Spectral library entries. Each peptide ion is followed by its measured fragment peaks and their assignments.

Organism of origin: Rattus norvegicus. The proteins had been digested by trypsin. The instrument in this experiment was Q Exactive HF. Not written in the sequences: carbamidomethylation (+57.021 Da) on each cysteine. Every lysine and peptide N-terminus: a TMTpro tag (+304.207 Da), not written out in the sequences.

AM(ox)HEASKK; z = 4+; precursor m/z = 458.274
{110.071, 100} "immonium H",
{175.119, 9},
{230.171, 9},
{272.172, 6},
{305.214, 14} "cleaved tag",
{323.225, 15},
{348.257, 6} "a1",
{376.252, 38} "b1",
{381.200, 5},
{388.289, 5},
{395.197, 7} "b4++",
{451.320, 14} "y1",
{475.321, 12},
{523.286, 25} "b2",
{530.313, 6},
{568.353, 17},
{596.348, 17} "b3-CH4SO",
{632.351, 24} "a3",
{660.347, 18} "b3",
{725.390, 20} "b4-CH4SO",
{728.423, 8},
{880.553, 5},
{881.557, 15},
{883.619, 5} "y2",
{885.567, 7},
{886.574, 14},
{970.654, 21} "y3",
{1010.600, 8},
{1014.608, 11},
{1041.691, 55} "y4",
{1152.725, 6} "y5-H2O",
{1170.733, 31} "y5",
{1307.792, 7} "y6",
{1444.798, 5},
{1453.825, 7},
{1605.936, 14},
{1610.955, 13},
{1748.062, 6},
{1766.074, 20},
{1830.126, 8}
Confidence: almost certain, 99%